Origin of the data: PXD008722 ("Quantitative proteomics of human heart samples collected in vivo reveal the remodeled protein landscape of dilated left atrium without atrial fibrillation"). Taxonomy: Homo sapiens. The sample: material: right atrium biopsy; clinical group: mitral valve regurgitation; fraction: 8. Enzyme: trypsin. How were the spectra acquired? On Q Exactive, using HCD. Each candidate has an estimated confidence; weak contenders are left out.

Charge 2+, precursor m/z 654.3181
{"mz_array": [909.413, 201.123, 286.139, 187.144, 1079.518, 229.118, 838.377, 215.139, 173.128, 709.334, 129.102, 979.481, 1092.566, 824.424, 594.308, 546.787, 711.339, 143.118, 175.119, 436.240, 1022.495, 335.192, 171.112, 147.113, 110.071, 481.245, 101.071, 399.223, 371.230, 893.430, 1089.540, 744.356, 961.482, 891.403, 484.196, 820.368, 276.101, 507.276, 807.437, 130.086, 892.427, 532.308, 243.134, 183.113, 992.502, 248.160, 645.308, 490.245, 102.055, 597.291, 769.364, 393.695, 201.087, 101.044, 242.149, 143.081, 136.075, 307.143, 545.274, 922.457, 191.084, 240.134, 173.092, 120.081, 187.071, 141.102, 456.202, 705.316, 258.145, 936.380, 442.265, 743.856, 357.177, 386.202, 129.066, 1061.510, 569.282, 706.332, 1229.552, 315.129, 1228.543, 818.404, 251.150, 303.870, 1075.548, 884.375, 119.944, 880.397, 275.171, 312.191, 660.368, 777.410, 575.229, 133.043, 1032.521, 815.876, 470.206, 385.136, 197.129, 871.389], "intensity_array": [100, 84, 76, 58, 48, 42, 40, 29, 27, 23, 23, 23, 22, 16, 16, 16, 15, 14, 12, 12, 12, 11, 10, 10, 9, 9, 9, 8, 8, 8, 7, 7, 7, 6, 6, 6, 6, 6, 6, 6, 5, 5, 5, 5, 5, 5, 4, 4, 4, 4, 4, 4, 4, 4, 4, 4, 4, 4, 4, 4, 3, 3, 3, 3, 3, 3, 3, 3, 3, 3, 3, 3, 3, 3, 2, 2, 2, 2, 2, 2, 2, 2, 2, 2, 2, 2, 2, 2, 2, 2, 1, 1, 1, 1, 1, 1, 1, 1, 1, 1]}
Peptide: DLGLAQ(deam)DSATSTK [99%]
Formula: C53H90N14O24 | Precursor mass error: -2.7 ppm | Bonds covered: 11 of 12 | From protein: 3-hydroxyisobutyrate dehydrogenase, mitochondrial (HIBADH, P31937) | Position in protein: 285-297 | Organism: Homo sapiens | Neutral mass: 1306.622 Da
Assigned peaks:
  129.102 y1-H2O
  130.086 y1-NH3
  143.118 LG-CO internal
  147.113 y1
  171.112 LG internal
  173.092 AT internal
  201.087 AQ(deam) internal
  201.123 a2
  229.118 b2
  242.149 GLA internal
  248.160 y2
  258.145 a3
  286.139 b3
  335.192 y3
  371.230 a4
  399.223 b4
  436.240 y4
  490.245 y5-NH3
  507.276 y5
  594.308 y6
  645.308 precursor-H2O++
  709.334 y7
  820.368 y8-H2O
  838.377 y8
  891.403 y9-H2O
  909.413 y9
  1022.495 y10
  1061.510 y11-H2O
  1079.518 y11